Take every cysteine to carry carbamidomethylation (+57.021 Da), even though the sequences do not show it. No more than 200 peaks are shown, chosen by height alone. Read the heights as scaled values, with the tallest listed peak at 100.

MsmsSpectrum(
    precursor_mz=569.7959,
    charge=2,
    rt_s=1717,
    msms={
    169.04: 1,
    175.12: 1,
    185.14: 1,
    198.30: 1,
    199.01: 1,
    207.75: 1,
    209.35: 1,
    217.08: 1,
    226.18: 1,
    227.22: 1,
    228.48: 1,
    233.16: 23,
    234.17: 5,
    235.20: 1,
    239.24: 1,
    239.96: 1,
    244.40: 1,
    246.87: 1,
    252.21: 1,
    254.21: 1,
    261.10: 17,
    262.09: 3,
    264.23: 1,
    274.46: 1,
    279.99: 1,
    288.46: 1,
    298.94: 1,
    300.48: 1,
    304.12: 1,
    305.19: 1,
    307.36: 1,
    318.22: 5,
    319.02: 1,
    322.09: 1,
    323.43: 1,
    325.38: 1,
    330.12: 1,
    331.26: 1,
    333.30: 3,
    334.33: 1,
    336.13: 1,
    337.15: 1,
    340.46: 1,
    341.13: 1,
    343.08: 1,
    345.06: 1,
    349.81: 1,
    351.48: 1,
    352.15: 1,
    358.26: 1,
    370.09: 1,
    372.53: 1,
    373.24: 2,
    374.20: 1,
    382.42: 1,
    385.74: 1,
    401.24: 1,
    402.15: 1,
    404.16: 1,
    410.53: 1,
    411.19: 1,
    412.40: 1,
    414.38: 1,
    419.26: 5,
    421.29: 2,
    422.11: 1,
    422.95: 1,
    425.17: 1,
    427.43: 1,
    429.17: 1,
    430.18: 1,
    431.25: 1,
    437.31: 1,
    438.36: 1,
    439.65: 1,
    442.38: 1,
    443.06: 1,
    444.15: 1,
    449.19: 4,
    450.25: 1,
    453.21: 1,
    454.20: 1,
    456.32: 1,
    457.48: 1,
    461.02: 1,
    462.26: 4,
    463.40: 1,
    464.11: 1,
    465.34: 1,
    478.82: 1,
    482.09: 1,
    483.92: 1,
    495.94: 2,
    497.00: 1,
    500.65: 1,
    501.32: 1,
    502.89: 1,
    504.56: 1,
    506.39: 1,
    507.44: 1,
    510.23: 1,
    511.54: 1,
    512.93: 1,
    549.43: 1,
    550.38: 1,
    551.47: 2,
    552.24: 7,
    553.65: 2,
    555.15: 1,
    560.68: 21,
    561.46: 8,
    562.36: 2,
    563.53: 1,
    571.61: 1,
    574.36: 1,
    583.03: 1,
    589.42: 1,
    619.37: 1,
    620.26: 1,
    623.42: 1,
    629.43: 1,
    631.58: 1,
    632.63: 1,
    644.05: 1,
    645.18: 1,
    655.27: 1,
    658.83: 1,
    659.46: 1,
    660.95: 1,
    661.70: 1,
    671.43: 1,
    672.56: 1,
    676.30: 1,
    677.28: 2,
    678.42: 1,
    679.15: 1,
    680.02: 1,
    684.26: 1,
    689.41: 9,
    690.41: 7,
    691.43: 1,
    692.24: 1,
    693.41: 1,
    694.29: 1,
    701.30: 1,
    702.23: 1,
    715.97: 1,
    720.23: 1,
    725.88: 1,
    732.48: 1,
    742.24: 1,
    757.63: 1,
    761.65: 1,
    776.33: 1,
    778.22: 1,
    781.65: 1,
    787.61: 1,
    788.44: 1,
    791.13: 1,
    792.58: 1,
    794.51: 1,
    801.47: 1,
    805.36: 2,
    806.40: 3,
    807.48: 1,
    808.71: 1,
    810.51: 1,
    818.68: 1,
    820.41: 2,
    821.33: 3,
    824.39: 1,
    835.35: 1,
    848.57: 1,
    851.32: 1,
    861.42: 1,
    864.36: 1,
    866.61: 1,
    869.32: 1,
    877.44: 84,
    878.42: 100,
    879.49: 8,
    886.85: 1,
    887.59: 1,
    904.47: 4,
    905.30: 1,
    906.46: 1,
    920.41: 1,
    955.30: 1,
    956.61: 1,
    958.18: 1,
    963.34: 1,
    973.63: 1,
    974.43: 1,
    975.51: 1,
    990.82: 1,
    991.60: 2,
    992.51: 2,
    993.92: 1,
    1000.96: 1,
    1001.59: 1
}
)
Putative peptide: FIGMQ(+0.98)VEVSK
Estimated probability: 0.90
Competing matches: FIGMQVEVSK selected as M+1 - 0.05
The 1 Da shift has two readings: isotope or deamidation.
Mods: deamidation on Q5
Elemental formula: C51H83N11O16S
Calculated monoisotopic mass: 1137.5740 Da
Backbone bonds with an ion: 6 of 9
Observed mass: 1137.577 Da
Residues whose order the peaks leave open: F1-I2, Q5-V6, S9-K10
Peak assignments, taking the likeliest candidate: 878.42 y8 | 877.44 a8 | 233.16 a2 | 560.68 precursor-H2O++ | 261.10 b2 | 879.49 y8 isotope | 234.17 y2 | 318.22 b3 | 449.19 b4 | 462.26 y4 | 333.30 y3 | 821.33 y7 | 806.40 b7 | 677.28 b6 | 463.40 y4 isotope | 450.25 b4 isotope | 807.48 b7 isotope

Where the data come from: Species: Arabidopsis thaliana. Recorded for this sample: material: recombinant phototropin2 protein. Enzyme: trypsin. Fragment spectra were generated by CID and measured on LTQ Orbitrap. Low-resolution MS/MS; allow 0.5 m/z on fragment masses.